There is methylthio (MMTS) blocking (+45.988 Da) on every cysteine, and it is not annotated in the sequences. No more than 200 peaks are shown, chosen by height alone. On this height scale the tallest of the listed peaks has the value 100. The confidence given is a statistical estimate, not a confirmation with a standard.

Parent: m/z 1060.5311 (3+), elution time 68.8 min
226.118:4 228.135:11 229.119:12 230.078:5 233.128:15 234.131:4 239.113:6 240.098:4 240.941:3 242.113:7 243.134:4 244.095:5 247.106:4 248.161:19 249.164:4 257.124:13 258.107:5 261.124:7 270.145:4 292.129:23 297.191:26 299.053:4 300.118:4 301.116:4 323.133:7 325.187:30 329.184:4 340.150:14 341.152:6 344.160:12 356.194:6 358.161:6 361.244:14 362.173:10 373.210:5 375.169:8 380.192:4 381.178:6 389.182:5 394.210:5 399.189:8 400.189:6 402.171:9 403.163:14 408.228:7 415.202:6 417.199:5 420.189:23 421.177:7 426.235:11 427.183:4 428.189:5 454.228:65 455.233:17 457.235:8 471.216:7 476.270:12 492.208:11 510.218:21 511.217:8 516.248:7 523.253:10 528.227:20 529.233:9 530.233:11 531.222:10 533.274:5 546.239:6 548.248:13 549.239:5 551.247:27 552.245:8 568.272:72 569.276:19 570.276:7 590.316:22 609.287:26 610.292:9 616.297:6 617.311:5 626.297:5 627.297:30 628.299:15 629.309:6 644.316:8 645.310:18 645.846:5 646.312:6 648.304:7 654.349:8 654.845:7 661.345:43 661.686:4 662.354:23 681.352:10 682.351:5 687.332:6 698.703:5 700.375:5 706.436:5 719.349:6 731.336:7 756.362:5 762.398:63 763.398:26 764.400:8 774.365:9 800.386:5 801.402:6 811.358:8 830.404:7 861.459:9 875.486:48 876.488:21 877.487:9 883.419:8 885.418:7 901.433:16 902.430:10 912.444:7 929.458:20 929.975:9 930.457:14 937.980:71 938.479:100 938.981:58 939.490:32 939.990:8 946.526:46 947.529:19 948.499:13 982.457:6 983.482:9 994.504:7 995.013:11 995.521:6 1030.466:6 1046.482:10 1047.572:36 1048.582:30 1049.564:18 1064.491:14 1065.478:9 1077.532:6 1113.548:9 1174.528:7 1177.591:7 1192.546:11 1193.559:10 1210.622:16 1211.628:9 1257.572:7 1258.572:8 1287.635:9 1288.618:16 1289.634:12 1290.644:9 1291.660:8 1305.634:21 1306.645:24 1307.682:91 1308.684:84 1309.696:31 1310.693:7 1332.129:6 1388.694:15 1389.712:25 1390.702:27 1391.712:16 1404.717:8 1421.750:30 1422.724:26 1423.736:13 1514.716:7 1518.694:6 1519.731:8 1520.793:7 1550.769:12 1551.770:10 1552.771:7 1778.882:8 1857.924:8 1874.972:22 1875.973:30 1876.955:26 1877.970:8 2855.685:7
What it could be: {"EVESTVQQYQIPGGLENPYTALTANDLTK": 0.99}
Molecular formula: C139H219N35O50
Matched intensity: 69%
Backbone bonds with an ion: 21 of 28
Observed mass: 3178.571 Da
Residues the ladder does not order: E1-V2, S4-T5, P12-L15, T28-K29
Ion assignments: 248.161 [y2+], 361.244 [y3+], 476.270 [y4+], 590.316 [y5+], 661.345 [y6+], 762.398 [y7+], 875.486 [y8+], 946.526 [y9+], 1047.572 [y10+], 1210.622 [y11+], 1307.682 [y12+], 654.349 [y12++], 1421.750 [y13+], 1550.769 [y14+], 1874.972 [y18+], 937.980 [y18++], 994.504 [y19++], 229.119 [b2+], 358.161 [b3+], 546.239 [b5+], 645.310 [b6+], 901.433 [b8+], 1064.491 [b9+], 1192.546 [b10+], 1305.634 [b11+], 644.316 [y6-NH3+], 645.846 [y12-NH3++], 1404.717 [y13-NH3+], 1857.924 [y18-NH3+], 929.458 [y18-NH3++], 1049.564 [y20-H2O++], 340.150 [b3-H2O+], 427.183 [b4-H2O+], 528.227 [b5-H2O+], 627.297 [b6-H2O+], 883.419 [b8-H2O+], 1046.482 [b9-H2O+], 1174.528 [b10-H2O+], 1287.635 [b11-H2O+], 1288.618 [b11-NH3+], 617.311 [a6+], 228.135 [internal VQ], 230.078 [internal ND], 233.128 [internal PY-CO], 243.134 [internal LE], 244.095 [internal EN], 257.124 [internal QQ], 261.124 [internal PY], 292.129 [internal QY], 301.116 [internal AND], 325.187 [internal IPGG], 329.184 [internal TVQ], 344.160 [internal PYT-H2O], 356.194 [internal VQQ], 362.173 [internal PYT], 375.169 [internal NPY], 417.199 [internal VEST], 420.189 [internal QQY], 454.228 [internal LENP], 533.274 [internal QYQI], 548.248 [internal QQYQ], 568.272 [internal PGGLEN], 234.131 [internal PY-CO M+1], 249.164 [y2+ M+1], 341.152 [b3-H2O+ M+1], 455.233 [internal LENP M+1], 529.233 [b5-H2O+ M+1], 569.276 [internal PGGLEN M+1], 570.276 [internal PGGLEN M+2], 628.299 [b6-H2O+ M+1], 646.312 [b6+ M+1], 662.354 [y6+ M+1], 763.398 [y7+ M+1], 764.400 [y7+ M+2], 876.488 [y8+ M+1], 877.487 [y8+ M+2], 902.430 [b8+ M+1], 938.479 [y18++ M+1], 938.981 [y18++ M+2], 939.490 [y18++ M+3], 947.529 [y9+ M+1], 995.013 [y19++ M+1], 995.521 [y19++ M+2], 1048.582 [y10+ M+1], 1193.559 [b10+ M+1], 1211.628 [y11+ M+1], 1306.645 [b11+ M+1], 1308.684 [y12+ M+1], 1309.696 [y12+ M+2], 1310.693 [y12+ M+3], 1551.770 [y14+ M+1], 1552.771 [y14+ M+2], 1875.973 [y18+ M+1]

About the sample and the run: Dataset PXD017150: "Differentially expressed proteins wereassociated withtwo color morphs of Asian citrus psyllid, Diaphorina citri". Sample species: Diaphorina citri. Proteolysis was carried out with trypsin. MS used: Q Exactive.